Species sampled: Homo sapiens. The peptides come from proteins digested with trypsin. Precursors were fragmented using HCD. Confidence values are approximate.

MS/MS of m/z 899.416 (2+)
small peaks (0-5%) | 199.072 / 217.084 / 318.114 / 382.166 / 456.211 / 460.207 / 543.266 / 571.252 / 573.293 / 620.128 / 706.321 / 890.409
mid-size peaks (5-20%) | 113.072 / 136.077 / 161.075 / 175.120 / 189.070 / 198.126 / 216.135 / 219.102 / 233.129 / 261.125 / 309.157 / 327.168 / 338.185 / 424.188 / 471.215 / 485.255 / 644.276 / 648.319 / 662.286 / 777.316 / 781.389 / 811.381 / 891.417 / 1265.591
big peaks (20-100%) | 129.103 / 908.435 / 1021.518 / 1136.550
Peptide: GMESKEDIPYYFYR
Estimated probability: 0.99
Formula: C83H116N18O25S | Calculated monoisotopic mass: 1796.8080 Da | Intensity explained: 74% | Cleavages seen: 11 of 13 | Organism: Homo sapiens | Neutral mass: 1796.817 Da
Fragment annotation:
y1	175.120
y2	338.185
y3	485.255
y4	648.319
y5	811.381
y6	908.435
y7	1021.518
y8	1136.550
y9	1265.591
b2	189.070
b3	318.114
b6	662.286
b7	777.316
y6-NH3	891.417
b6-H2O	644.276
a2	161.075
int(SK-H2O)	198.126
int(ES-H2O)	199.072
int(SK)	216.135
int(ES)	217.084
int(PY-CO)	233.129
int(PY)	261.125
int(PYY)	424.188
int(SKED)	460.207
immonium Y	136.077